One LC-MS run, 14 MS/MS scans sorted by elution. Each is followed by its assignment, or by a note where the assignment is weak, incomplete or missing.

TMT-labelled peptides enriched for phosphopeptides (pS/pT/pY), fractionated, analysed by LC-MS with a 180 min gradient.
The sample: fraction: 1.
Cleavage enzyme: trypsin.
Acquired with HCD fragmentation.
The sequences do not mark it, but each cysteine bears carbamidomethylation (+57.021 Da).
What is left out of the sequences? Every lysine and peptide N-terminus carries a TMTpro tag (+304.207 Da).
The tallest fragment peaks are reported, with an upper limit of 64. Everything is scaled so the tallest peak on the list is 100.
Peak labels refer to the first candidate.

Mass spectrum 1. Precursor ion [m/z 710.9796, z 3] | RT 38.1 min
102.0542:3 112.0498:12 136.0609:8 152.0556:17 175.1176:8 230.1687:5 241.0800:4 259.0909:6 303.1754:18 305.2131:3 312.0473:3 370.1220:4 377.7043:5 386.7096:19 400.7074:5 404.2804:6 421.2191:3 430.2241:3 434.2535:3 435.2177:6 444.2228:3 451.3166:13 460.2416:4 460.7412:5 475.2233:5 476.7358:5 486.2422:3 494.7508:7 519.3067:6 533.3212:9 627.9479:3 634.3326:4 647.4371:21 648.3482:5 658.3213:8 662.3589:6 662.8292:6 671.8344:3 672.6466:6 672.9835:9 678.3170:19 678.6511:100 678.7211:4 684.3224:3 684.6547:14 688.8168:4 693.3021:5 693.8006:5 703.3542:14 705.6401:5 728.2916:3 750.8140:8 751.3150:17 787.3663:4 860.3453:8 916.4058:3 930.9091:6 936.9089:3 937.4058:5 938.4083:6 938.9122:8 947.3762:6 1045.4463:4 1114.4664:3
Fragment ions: 102.05 = imm E | 175.12 = y1 | 303.18 = y2 | 305.21 = cleaved tag | 460.24 = b5(2+) | 486.24 = y4-H2O | 494.75 = b6-H3PO4(2+) | 533.32 = b2 | 648.35 = b3 | 658.32 = y6 | 678.32 = p-H3PO4(3+) | 693.30 = y12-H3PO4(2+) | 693.80 = y12-H3PO4(2+) isotope | 728.29 = b9-H2O(2+) | 750.81 = y13-H3PO4(2+) | 787.37 = y7 | 916.41 = y8 | 1045.45 = y9 | 1114.47 = y10-H3PO4
Best candidate: IDDRDS(ph)EEEGPSNQR, probability 0.99

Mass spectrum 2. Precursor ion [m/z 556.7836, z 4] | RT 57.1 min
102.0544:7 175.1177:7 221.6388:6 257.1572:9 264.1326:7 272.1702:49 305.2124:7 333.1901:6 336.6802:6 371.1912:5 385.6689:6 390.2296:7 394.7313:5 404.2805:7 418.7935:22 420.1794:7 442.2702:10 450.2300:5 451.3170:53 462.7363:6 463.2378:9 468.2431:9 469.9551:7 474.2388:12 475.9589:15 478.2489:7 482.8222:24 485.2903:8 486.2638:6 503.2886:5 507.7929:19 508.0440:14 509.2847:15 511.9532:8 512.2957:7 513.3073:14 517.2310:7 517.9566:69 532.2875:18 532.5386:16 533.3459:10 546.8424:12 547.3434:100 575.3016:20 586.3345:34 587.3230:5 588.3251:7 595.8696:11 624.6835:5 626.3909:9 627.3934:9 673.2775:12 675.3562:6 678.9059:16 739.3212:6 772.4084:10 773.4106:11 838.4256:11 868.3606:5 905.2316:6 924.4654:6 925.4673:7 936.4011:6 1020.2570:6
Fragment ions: 102.05 = imm E | 175.12 = y1 | 272.17 = y2 | 305.21 = cleaved tag | 336.68 = y6-H3PO4(2+) | 385.67 = y6(2+) | 404.28 = b1 | 418.79 = b2(2+) | 420.18 = y7-H3PO4(2+) | 478.25 = y4-H3PO4 | 482.82 = b3(2+) | 517.23 = y9-H3PO4(2+) | 532.29 = p-H3PO4(4+) | 532.54 = p-H3PO4(4+) isotope | 547.34 = b4(2+) | 575.30 = y5-H3PO4 | 595.87 = b5(2+) | 673.28 = y5 | 678.91 = b7-H3PO4(2+) | 936.40 = y8-H3PO4
Best candidate: VKQEPPS(ph)PPHS(ph)PR, probability 0.99

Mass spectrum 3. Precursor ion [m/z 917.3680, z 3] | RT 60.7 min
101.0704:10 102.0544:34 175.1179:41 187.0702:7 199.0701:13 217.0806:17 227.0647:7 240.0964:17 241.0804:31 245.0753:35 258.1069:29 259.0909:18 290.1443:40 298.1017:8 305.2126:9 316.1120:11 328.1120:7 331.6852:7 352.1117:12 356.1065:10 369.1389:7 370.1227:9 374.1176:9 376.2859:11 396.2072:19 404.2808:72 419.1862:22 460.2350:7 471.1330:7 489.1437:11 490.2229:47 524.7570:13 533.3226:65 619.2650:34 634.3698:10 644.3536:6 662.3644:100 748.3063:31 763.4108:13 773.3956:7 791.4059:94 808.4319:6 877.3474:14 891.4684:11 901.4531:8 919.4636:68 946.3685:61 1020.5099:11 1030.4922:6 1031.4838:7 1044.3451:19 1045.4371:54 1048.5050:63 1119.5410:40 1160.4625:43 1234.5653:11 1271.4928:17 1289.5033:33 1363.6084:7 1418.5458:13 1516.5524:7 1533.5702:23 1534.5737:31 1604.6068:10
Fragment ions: 101.07 = imm Q | 102.05 = imm E | 175.12 = y1 | 187.07 = int AD | 217.08 = int DE-CO | 227.06 = int DE-H2O | 240.10 = int EQ-H2O | 241.08 = int EE-H2O | 245.08 = int DE | 258.11 = int EQ | 259.09 = int EE | 290.14 = y2 | 298.10 = int EAD-H2O | 305.21 = cleaved tag | 316.11 = int EAD | 356.11 = int DEE-H2O | 374.12 = int DEE | 376.29 = a1 | 404.28 = b1 | 419.19 = y3 | 489.14 = int DEED | 490.22 = y4 | 533.32 = b2 | 619.27 = y5 | 634.37 = a3 | 644.35 = b3-H2O | 662.36 = b3 | 748.31 = y6 | 763.41 = a4 | 773.40 = b4-H2O | 791.41 = b4 | 877.35 = y7 | 891.47 = a5 | 901.45 = b5-H2O | 919.46 = b5 | 946.37 = y8-H3PO4 | 1020.51 = a6 | 1030.49 = b6-H2O | 1031.48 = b6-NH3 | 1044.35 = y8 | 1045.44 = y9-H3PO4 | 1048.51 = b6 | 1119.54 = b7 | 1160.46 = y10-H3PO4 | 1234.57 = b8 | 1289.50 = y11-H3PO4 | 1363.61 = b9 | 1418.55 = y12-H3PO4 | 1533.57 = y13-H3PO4 | 1534.57 = y13-H3PO4 isotope | 1604.61 = y14-H3PO4
Best candidate: VEEEQEADEEDVS(ph)EEEAEDR, probability 0.99

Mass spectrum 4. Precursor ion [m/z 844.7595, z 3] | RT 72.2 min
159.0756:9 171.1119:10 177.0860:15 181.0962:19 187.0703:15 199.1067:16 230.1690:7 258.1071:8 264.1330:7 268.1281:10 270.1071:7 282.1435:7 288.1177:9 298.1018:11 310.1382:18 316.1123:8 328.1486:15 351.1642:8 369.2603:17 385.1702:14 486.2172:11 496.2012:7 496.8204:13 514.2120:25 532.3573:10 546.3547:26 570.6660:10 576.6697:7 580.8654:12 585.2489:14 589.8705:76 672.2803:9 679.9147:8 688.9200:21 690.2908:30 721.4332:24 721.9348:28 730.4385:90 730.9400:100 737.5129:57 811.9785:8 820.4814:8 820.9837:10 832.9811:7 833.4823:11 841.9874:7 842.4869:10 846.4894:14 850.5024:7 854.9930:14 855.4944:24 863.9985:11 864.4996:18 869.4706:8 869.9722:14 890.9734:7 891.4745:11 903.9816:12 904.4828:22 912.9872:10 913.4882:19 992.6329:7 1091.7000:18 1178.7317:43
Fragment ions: 159.08 = y2-H2O | 171.11 = int PT-CO | 177.09 = y2 | 181.10 = int PT-H2O | 187.07 = int EG | 199.11 = int PT | 258.11 = int GEA | 288.12 = y3-H2O | 298.10 = int EGE-H2O | 310.14 = int PTE-H2O | 316.11 = int EGE | 328.15 = int PTE | 369.26 = b1(2+) | 385.17 = int PTEG | 496.82 = b4(2+) | 514.21 = int PTEGE | 546.35 = b5(2+) | 580.87 = b6-H2O(2+) | 585.25 = int PTEGEA | 589.87 = b6(2+) | 672.28 = y7-H2O | 679.91 = b8-H2O(2+) | 688.92 = b8(2+) | 690.29 = y7 | 730.44 = b9-H3PO4(2+) | 730.94 = b9-H3PO4(2+) isotope | 737.51 = b1 | 869.47 = b11-H2O(2+) | 869.97 = b11-H2O(2+) isotope | 912.99 = b12-H2O(2+) | 913.49 = b12-H2O(2+) isotope | 992.63 = b4 | 1091.70 = b5 | 1178.73 = b6
Best candidate: KPASVSPTT(ph)PTSPTEGEAS, probability 0.75; alternatively KPASVSPT(ph)TPTSPTEGEAS, probability 0.05
The peaks do not settle the modification site.

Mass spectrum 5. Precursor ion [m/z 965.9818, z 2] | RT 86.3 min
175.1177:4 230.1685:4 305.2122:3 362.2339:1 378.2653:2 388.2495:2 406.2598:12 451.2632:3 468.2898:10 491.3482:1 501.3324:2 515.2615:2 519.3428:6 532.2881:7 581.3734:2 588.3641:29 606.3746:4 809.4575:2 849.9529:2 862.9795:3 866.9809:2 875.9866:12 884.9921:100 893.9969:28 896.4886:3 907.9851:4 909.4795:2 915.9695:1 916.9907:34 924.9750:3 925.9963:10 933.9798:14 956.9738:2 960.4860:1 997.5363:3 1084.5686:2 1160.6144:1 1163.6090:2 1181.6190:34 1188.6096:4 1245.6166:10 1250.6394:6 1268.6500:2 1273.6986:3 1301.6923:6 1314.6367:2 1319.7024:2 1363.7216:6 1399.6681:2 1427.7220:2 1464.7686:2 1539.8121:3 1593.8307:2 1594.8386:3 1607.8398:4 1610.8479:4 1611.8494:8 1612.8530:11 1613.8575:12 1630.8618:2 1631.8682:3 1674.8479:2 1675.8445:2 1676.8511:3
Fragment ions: 175.12 = y1 | 305.21 = cleaved tag | 378.27 = a1 | 406.26 = b1 | 468.29 = y4-CH4SO | 491.35 = a2 | 501.33 = b2-H2O | 515.26 = y4-NH3 | 519.34 = b2 | 532.29 = y4 | 581.37 = y5-CH4SO | 588.36 = b3-H3PO4 | 809.46 = y7-CH4SO | 896.49 = y8-CH4SO | 916.99 = p-H3PO4(2+) | 933.98 = p-CH4SO(2+) | 956.97 = p-H2O(2+) | 960.49 = y8 | 997.54 = y9-CH4SO | 1084.57 = y10-CH4SO | 1181.62 = y11-CH4SO | 1188.61 = b9-H3PO4 | 1245.62 = y11 | 1301.69 = b10-H3PO4 | 1314.64 = y12-H3PO4 | 1399.67 = b10 | 1427.72 = y13-H3PO4
Best candidate: TIS(ph)PSTSNNIPLM(ox)R, probability 0.95

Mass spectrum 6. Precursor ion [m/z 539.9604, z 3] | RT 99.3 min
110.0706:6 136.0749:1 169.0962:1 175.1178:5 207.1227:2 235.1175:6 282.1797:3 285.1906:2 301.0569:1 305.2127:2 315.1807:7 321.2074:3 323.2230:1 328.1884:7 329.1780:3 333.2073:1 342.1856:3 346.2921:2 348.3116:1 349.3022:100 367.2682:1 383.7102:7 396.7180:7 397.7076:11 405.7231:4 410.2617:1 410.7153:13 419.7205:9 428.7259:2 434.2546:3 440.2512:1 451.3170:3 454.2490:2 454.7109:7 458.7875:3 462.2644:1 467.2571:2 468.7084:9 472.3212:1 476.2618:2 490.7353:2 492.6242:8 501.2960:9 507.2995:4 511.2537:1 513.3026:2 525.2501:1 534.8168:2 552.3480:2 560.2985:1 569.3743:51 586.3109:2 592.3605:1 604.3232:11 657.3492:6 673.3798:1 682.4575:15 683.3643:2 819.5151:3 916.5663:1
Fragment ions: 110.07 = imm H | 175.12 = y1 | 282.18 = int LPA | 285.19 = y5(2+) | 305.21 = cleaved tag | 410.26 = y7(2+) | 419.72 = b5-H3PO4(2+) | 434.25 = b1 | 458.79 = y8(2+) | 468.71 = b5(2+) | 472.32 = y4 | 476.26 = b6-H3PO4(2+) | 507.30 = p-H3PO4(3+) | 525.25 = b6(2+) | 552.35 = y5-NH3 | 569.37 = y5 | 604.32 = b3-H3PO4 | 682.46 = y6 | 819.52 = y7 | 916.57 = y8
Best candidate: ETS(ph)PHLPALIR, probability 0.85; alternatively ET(ph)SPHLPALIR, probability 0.10
The peaks do not settle the modification site.

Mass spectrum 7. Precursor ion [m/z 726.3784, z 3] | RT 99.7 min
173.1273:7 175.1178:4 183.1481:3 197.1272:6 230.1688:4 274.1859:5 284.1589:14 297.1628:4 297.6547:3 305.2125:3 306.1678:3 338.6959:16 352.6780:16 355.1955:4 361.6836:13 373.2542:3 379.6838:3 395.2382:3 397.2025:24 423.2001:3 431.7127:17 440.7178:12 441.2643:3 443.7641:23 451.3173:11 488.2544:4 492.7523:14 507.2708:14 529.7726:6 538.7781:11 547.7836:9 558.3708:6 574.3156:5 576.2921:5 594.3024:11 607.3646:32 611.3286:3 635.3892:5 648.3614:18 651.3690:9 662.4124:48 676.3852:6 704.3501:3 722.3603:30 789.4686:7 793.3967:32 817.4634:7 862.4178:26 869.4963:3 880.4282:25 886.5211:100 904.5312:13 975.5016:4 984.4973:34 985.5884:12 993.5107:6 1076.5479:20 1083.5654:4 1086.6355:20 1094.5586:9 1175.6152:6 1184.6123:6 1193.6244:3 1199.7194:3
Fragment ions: 175.12 = y1 | 197.13 = int VP | 274.19 = y2 | 305.21 = cleaved tag | 338.70 = y6-H3PO4(2+) | 373.25 = y3 | 395.24 = y7-H3PO4(2+) | 443.76 = y8-H3PO4(2+) | 492.75 = y8(2+) | 507.27 = b2 | 576.29 = b3-H2O | 594.30 = b3 | 607.36 = y5 | 676.39 = y6-H3PO4 | 704.35 = b4-H2O | 722.36 = b4 | 789.47 = y7-H3PO4 | 793.40 = b5 | 862.42 = b6-H2O | 880.43 = b6 | 886.52 = y8-H3PO4 | 975.50 = b7-H2O | 984.50 = y8 | 985.59 = y9-H3PO4 | 993.51 = b7 | 1076.55 = b8-H2O | 1083.57 = y9 | 1086.64 = y10-H3PO4 | 1094.56 = b8 | 1175.62 = b9-H2O | 1184.61 = y10 | 1193.62 = b9 | 1199.72 = y11-H3PO4
Best candidate: SDSQASLTVPLS(ph)PHVVR, probability 0.99

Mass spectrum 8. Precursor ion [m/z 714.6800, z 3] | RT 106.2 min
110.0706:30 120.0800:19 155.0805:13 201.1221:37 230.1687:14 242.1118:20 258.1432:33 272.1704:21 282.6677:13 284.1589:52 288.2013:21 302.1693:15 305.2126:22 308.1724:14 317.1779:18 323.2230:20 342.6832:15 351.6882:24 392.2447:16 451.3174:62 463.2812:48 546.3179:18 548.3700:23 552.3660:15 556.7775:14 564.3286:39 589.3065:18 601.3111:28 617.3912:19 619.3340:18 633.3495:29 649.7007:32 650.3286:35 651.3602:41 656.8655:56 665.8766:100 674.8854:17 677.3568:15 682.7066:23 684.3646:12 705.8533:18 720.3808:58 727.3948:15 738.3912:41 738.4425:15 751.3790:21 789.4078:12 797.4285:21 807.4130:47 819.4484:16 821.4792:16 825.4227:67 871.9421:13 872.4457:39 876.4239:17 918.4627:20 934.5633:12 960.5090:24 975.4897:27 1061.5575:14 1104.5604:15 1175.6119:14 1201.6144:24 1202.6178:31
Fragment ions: 110.07 = imm H | 201.12 = y2-H2O | 242.11 = int SPG | 302.17 = y3-H2O | 305.21 = cleaved tag | 392.24 = b1 | 463.28 = b2 | 546.32 = b3-H2O | 564.33 = b3 | 633.35 = b4-H2O | 651.36 = b4 | 677.36 = int PLHSLE | 720.38 = b5-H2O | 738.39 = b5 | 797.43 = a6 | 807.41 = b6-H2O | 825.42 = b6
Best candidate: SATSSSPGS(ph)PLHSLETSL, probability 0.60; alternatively SATSSSPGSPLHSLETS(ph)L, probability 0.20; alternatively SATSSSPGSPLHS(ph)LETSL, probability 0.05
The peaks do not settle the modification site.

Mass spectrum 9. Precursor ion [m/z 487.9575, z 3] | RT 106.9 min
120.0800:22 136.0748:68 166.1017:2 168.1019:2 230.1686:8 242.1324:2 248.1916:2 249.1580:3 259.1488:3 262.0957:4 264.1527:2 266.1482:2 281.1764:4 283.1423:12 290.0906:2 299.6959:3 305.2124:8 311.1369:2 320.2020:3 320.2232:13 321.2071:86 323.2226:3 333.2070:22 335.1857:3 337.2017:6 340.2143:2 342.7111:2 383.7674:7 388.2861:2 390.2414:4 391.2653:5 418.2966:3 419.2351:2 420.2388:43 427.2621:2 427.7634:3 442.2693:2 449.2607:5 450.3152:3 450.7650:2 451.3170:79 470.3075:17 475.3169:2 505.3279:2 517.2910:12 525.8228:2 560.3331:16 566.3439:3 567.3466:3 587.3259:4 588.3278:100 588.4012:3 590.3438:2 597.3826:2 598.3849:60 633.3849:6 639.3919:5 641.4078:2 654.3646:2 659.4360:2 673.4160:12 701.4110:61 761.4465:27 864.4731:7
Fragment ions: 120.08 = imm F | 136.07 = imm Y | 283.14 = int YF-CO | 299.70 = y2(2+) | 305.21 = cleaved tag | 311.14 = int YF | 420.24 = b1 | 451.32 = y1 | 517.29 = b2 | 560.33 = a3 | 588.33 = b3 | 598.38 = y2 | 673.42 = a4 | 701.41 = b4 | 761.45 = y3 | 864.47 = b5
Best candidate: DPAIYFK, probability 0.99

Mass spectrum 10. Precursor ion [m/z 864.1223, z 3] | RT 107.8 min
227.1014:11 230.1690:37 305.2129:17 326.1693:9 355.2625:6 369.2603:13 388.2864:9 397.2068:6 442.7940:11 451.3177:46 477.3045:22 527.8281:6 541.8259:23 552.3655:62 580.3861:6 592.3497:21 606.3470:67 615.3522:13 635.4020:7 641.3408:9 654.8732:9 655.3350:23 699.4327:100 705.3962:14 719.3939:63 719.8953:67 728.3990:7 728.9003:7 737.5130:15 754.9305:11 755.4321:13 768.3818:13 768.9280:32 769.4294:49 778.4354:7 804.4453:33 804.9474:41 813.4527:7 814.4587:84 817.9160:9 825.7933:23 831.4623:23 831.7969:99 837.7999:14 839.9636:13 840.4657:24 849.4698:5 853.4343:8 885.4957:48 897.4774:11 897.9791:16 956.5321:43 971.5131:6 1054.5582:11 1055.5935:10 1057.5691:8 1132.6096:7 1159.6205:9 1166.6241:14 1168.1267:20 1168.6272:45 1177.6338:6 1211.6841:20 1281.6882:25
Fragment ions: -
Best candidate: no confident match

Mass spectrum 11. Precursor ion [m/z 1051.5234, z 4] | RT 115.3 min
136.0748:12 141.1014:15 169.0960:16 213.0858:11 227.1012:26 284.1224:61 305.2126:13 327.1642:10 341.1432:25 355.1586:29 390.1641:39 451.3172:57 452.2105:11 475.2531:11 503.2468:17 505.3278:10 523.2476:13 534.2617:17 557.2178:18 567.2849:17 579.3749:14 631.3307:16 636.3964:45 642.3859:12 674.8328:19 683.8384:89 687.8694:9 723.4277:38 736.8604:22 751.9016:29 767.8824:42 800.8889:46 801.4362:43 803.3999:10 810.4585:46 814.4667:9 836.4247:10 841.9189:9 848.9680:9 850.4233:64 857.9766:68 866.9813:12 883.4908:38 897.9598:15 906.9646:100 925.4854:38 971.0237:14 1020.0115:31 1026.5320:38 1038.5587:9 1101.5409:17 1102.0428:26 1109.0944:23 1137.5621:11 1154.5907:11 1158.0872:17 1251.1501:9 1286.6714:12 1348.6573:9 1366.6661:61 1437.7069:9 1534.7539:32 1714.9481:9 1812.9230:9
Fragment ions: 136.07 = imm Y | 141.10 = int PA-CO | 169.10 = int PA | 213.09 = int PD | 227.10 = int PE | 284.12 = int PAD | 305.21 = cleaved tag | 341.14 = int PDQ | 355.16 = int PADA | 390.16 = int PEY | 451.32 = y1 | 452.21 = int PADAP | 503.25 = int LPEY | 505.33 = b2 | 523.25 = int PADAPA | 534.26 = b12(3+) | 557.22 = int PDQTD | 567.28 = b13(3+) | 579.37 = y2 | 631.33 = b10-H3PO4(2+) | 636.40 = y3 | 642.39 = b3 | 674.83 = y10-H2O(2+) | 683.84 = y10(2+) | 687.87 = b11-H3PO4(2+) | 723.43 = y4 | 736.86 = b11(2+) | 751.90 = b12-H3PO4(2+) | 767.88 = y12(2+) | 800.89 = b12(2+) | 801.44 = b13-H3PO4(2+) | 803.40 = y13(2+) | 810.46 = y5 | 814.47 = b5 | 850.42 = b13(2+) | 857.98 = b14-H3PO4(2+) | 883.49 = b6-H3PO4 | 897.96 = b14-H2O(2+) | 906.96 = b14(2+) | 925.49 = y6 | 971.02 = b16-H3PO4(2+) | 1020.01 = b16(2+) | 1026.53 = y7 | 1101.54 = b17(2+) | 1102.04 = b17(2+) isotope | 1109.09 = b18-H3PO4(2+) | 1137.56 = y8-NH3 | 1154.59 = y8 | 1158.09 = b18(2+) | 1348.66 = y10-H2O | 1366.67 = y10 | 1437.71 = y11 | 1534.75 = y12 | 1714.95 = b14-H3PO4 | 1812.92 = b14
Best candidate: SLHTAS(ph)PSHGIQVLPEYLPADAPAPDQTDSSGQK, probability 0.85; alternatively SLHT(ph)ASPSHGIQVLPEYLPADAPAPDQTDSSGQK, probability 0.05
The peaks do not settle the modification site.

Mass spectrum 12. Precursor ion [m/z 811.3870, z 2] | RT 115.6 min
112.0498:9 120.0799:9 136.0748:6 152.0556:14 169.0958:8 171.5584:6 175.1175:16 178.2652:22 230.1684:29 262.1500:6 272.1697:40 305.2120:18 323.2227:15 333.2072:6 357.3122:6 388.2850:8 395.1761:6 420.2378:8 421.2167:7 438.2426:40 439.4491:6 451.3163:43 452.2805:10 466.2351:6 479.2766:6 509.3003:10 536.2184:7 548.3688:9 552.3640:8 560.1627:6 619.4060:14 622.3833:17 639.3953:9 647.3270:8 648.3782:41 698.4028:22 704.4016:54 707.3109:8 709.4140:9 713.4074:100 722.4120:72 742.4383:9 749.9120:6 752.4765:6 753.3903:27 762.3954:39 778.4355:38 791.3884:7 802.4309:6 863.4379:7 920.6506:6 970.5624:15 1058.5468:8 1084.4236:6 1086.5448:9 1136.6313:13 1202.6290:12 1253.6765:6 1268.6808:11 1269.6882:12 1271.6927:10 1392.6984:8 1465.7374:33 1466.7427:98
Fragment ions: 120.08 = imm F | 175.12 = y1 | 272.17 = y2 | 305.21 = cleaved tag | 438.24 = y4-H3PO4 | 452.28 = b1 | 509.30 = b2 | 536.22 = y4 | 622.38 = b3 | 648.38 = y6-H3PO4 | 709.41 = b4 | 762.40 = p-H3PO4(2+) | 778.44 = b5-H3PO4 | 1058.55 = a7 | 1086.54 = b7
Best candidate: FGLSS(ph)PLPS(ph)PR, probability 0.98

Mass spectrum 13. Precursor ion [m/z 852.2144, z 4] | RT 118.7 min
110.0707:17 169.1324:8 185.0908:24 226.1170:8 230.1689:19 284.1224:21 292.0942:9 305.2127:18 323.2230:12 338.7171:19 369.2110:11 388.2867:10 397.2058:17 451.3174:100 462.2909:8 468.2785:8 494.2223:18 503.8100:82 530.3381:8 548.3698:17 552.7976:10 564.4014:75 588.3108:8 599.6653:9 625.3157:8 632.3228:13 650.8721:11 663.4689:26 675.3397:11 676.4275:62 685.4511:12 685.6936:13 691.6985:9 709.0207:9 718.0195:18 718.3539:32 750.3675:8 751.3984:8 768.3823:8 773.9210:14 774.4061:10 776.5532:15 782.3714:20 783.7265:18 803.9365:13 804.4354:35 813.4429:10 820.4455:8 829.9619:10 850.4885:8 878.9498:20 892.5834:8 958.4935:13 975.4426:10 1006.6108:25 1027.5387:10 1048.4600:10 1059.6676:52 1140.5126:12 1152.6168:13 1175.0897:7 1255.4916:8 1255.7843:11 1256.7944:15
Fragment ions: 110.07 = imm H | 284.12 = int PAD | 305.21 = cleaved tag | 397.21 = int PADL | 451.32 = y1 | 462.29 = b3(2+) | 503.81 = b4-H3PO4(2+) | 530.34 = y7(2+) | 552.80 = b4(2+) | 564.40 = y2 | 663.47 = y3 | 776.55 = y4 | 829.96 = b10-H3PO4(2+) | 878.95 = b10(2+) | 1006.61 = b4-H3PO4 | 1059.67 = y7 | 1255.78 = y9 | 1256.79 = y9 isotope
Best candidate: GEKT(ph)PPDTELHQEPVPADLVLK, probability 0.90

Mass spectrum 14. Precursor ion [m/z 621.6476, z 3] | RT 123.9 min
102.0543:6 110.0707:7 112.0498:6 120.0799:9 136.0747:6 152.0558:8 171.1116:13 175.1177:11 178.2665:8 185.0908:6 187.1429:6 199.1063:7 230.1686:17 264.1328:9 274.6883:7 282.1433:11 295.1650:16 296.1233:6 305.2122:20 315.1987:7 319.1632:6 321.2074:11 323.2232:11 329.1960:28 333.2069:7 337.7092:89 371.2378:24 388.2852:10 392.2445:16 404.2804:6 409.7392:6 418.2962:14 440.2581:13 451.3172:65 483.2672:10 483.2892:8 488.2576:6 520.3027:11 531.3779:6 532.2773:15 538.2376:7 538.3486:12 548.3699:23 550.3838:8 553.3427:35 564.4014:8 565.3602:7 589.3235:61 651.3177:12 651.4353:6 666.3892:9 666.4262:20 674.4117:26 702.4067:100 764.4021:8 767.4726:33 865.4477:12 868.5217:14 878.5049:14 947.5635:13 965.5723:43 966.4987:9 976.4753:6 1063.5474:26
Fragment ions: 171.11 = int PT-CO | 175.12 = y1 | 199.11 = int PT | 305.21 = cleaved tag | 371.24 = y3 | 392.24 = b1 | 440.26 = y4-H3PO4 | 483.29 = y9-H3PO4(2+) | 520.30 = b2 | 532.28 = y9(2+) | 538.24 = y4 | 553.34 = y5-H3PO4 | 589.32 = b3-H3PO4 | 651.32 = y5 | 666.43 = y6-H3PO4 | 702.41 = b4-H3PO4 | 764.40 = y6 | 767.47 = y7-H3PO4 | 865.45 = y7 | 868.52 = y8-H3PO4 | 965.57 = y9-H3PO4 | 966.50 = y8 | 1063.55 = y9
Best candidate: SQS(ph)LPTTLLS(ph)PVR, probability 0.99